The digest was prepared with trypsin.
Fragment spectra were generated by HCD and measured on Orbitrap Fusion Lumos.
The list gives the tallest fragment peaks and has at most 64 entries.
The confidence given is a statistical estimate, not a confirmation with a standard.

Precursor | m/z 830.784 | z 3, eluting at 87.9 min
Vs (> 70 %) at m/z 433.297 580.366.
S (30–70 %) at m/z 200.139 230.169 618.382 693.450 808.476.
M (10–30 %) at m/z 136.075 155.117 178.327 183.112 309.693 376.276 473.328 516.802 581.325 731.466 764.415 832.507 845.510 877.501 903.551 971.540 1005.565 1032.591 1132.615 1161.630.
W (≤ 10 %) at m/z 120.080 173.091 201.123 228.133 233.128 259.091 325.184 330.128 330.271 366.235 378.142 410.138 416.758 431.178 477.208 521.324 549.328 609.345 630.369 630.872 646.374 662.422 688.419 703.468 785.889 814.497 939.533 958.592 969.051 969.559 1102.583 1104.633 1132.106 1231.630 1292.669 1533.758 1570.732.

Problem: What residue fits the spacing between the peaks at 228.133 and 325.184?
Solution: The residue mass of proline (P) is 97.053, which matches the gap of 97.051.

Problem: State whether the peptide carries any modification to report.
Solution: Yes. On the peptide: a TMT 6/10/11-plex tag on K5 and a TMT 6/10/11-plex tag on K17.

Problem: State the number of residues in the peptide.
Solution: It contains 17 residues.

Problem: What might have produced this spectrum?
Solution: NLPYK(+229.16)ITAEEMYDIFGK(+229.16)
Conf.: very strong

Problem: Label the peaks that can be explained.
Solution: 376.276 y1, 433.297 y2, 580.366 y3, 693.450 y4, 808.476 y5, 971.540 y6, 1102.583 y7, 1231.630 y8, 1132.106 y15^2, 228.133 b2, 325.184 b3, 845.510 b5, 958.592 b6, 630.369 b9^2, 521.324 b7-H2O^2, 200.139 a2, 173.091 TA internal, 259.091 EE internal, 330.128 AEE internal, 410.138 MYD internal, 431.178 TAEE internal, 618.382 PYK(+229.16) internal, 731.466 LPYK(+229.16) internal, 832.507 PYK(+229.16)IT internal, 903.551 PYK(+229.16)ITA internal, 120.080 imm F, 136.075 imm Y, 230.169 tag ion, 630.872 b9^2+i

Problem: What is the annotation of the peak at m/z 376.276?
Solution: For m/z 376.276, the assignment is y1: the last residue (K), charge 1+.

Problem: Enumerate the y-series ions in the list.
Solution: y1, y2, y3, y4, y5, y6, y7, y8 and y15.